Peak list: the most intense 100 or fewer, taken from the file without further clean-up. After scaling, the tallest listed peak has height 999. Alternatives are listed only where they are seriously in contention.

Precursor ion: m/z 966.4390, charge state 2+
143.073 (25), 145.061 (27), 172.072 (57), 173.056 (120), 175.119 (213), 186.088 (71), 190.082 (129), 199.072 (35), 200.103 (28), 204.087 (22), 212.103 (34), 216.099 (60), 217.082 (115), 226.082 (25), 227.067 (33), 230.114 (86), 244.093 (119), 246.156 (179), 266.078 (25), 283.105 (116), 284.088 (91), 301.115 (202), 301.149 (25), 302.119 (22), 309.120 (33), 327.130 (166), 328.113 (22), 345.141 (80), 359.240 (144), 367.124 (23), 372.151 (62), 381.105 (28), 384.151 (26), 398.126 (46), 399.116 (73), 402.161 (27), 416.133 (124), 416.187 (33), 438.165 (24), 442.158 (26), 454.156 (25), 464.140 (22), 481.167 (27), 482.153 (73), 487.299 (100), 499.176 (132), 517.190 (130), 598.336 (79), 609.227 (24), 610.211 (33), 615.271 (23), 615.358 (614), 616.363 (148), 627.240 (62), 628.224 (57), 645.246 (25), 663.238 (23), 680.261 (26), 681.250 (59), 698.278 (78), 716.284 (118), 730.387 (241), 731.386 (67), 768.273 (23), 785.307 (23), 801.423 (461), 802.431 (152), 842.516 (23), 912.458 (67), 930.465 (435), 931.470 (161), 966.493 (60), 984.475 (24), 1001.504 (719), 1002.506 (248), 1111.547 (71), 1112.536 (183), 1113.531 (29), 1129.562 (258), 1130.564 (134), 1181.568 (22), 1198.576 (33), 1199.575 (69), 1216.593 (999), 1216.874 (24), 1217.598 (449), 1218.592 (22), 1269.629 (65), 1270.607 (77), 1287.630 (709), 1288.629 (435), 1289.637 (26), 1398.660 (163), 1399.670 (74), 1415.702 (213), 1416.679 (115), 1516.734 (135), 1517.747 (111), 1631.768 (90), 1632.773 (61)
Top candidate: DGQDTQASQAEADQQLAR
Match probability: 99%
Precursor mass error: +0.9 ppm; Explained intensity: 88%; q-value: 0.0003; Protein: Ribosome-binding protein 1 (RRBP1, F7D6P8); Species: Equus caballus; Precursor neutral mass: 1930.863 Da; Stretches of unproven order: D1-G2
Fragment ions: 1216.593 is y11+, 1001.504 is y9+, 1287.630 is y12+, 615.358 is y5+, 801.423 is y7+, 1217.598 is y11+ isotope, 930.465 is y8+, 1288.629 is y12+ isotope, 1129.562 is y10+, 1002.506 is y9+ isotope, 730.387 is y6+, 175.119 is y1+, 301.115 is b3+, 1112.536 is y10-NH3+, 246.156 is y2+, 327.130 is int QDT-H2O, 1398.660 is y13-NH3+, 931.470 is y8+ isotope, 802.431 is y7+ isotope, 616.363 is y5+ isotope, 359.240 is y3+, 1516.734 is y14+, 1130.564 is y10+ isotope, 499.176 is b5-H2O+, 517.190 is b5+, 173.056 is b2+, 244.093 is int QD, 716.284 is b7+, 283.105 is b3-H2O+, 217.082 is int DT, 1517.747 is y14+ isotope, 487.299 is y4+, 284.088 is b3-NH3+, 1631.768 is y15+, 230.114 is int TQ, 345.141 is int QDT, 598.336 is y5-NH3+, 698.278 is b7-H2O+, 1270.607 is y12-NH3+, 1399.670 is y13-NH3+ isotope, 399.116 is b4-NH3+, 186.088 is int GQ, 1111.547 is y10-H2O+, 1199.575 is y11-NH3+, 731.386 is y6+ isotope, 912.458 is y8-H2O+, 1269.629 is y12-H2O+, 372.151 is int DQQ, 627.240 is b6-H2O+, 1632.773 is y15+ isotope, 216.099 is int SQ, 628.224 is b6-NH3+, 398.126 is b4-H2O+, 199.072 is int DT-H2O, 212.103 is int TQ-H2O, 1198.576 is y11-H2O+, 1113.531 is y10-NH3+ isotope, 200.103 is int QA, 145.061 is a2+, 402.161 is int GQDT, 1289.637 is y12+ 2nd isotope, 645.246 is b6+, 301.149 is int TQA, 984.475 is y9-NH3+, 785.307 is b8-H2O+, 1218.592 is y11+ 2nd isotope, 302.119 is b3+ isotope

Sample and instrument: This sample is of Equus caballus origin. Proteins were cut into peptides with trypsin. Fragmented using HCD.